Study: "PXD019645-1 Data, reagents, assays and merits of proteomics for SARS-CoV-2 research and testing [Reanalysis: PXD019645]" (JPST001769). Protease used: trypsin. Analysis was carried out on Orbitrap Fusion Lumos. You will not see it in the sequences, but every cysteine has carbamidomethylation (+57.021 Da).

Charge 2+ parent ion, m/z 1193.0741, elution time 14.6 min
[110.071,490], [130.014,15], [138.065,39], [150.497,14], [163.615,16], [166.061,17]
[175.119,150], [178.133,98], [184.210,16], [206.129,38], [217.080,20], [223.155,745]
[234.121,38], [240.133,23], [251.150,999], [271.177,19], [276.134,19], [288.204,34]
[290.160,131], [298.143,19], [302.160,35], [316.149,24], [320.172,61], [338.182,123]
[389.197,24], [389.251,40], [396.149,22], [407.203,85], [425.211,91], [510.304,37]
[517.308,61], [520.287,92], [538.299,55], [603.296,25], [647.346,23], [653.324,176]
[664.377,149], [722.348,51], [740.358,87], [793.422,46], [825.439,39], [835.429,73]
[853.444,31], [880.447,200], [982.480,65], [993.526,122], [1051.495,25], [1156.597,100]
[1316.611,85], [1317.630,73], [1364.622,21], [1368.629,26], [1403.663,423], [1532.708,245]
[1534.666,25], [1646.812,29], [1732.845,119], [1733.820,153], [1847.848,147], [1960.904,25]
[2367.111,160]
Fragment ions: 110.07 [imm. H], 175.12 [y1], 217.08 [int(ES)], 223.16 [a2], 251.15 [b2], 271.18 [y2-NH3], 276.13 [int(FQ)], 288.20 [y2], 316.15 [int(SLD)], 320.17 [b3-H2O], 338.18 [b3], 389.25 [y3], 407.20 [b4-H2O], 425.21 [b4], 510.30 [a5], 517.31 [y4], 520.29 [b5-H2O], 538.30 [b5], 647.35 [y5-NH3], 653.32 [b6], 664.38 [y5], 722.35 [b7-H2O], 740.36 [b7], 793.42 [y6], 835.43 [b8-H2O], 853.44 [b8], 880.45 [y7], 982.48 [b9], 993.53 [y8], 1051.50 [b10-H2O], 1156.60 [y9], 1316.61 [y10], 1403.66 [y11], 1532.71 [y12], 1732.85 [y14], 1847.85 [y15], 1960.90 [y16]
Candidates:
1. HLSSLDSLESCYLSEFQTIR	99%
Intensity explained: 83%; Bonds covered: 18 of 19; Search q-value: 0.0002; Observed mass: 2384.134 Da; Order taken from the database: H1-L2